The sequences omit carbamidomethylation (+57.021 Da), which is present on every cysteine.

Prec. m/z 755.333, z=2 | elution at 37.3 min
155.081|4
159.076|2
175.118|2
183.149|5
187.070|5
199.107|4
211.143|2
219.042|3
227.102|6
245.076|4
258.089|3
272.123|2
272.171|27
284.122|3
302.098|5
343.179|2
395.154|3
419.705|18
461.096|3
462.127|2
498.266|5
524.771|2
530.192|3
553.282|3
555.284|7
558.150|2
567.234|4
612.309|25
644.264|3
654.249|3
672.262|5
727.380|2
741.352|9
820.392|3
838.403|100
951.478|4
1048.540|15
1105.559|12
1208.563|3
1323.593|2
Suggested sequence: EDCGPLPEGGPEPR (99%)
PTMs: only the fixed ones
Molecular formula: C62H96N18O24S
Theoretical neutral mass: 1508.6566 Da
Bond coverage: 11 of 13
Protein match: Pro-opiomelanocortin (POMC, P01189)
Species: Homo sapiens
Peak assignments: 175.118: y1; 272.171: y2; 498.266: y4; 555.284: y5; 612.309: y6; 741.352: y7; 838.403: y8; 419.705: y8^2; 951.478: y9; 1048.540: y10; 524.771: y10^2; 1105.559: y11; 553.282: y11^2; 245.076: b2; 462.127: b4; 672.262: b6; 820.392: y8-H2O; 654.249: b6-H2O; 644.264: a6; 155.081: internal GP; 159.076: internal EG-CO; 183.149: internal PL-CO; 187.070: internal EG; 199.107: internal PE-CO; 211.143: internal PL; 227.102: internal PE; 284.122: internal PEG

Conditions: Sample origin: Homo sapiens. Precursors were fragmented using HCD.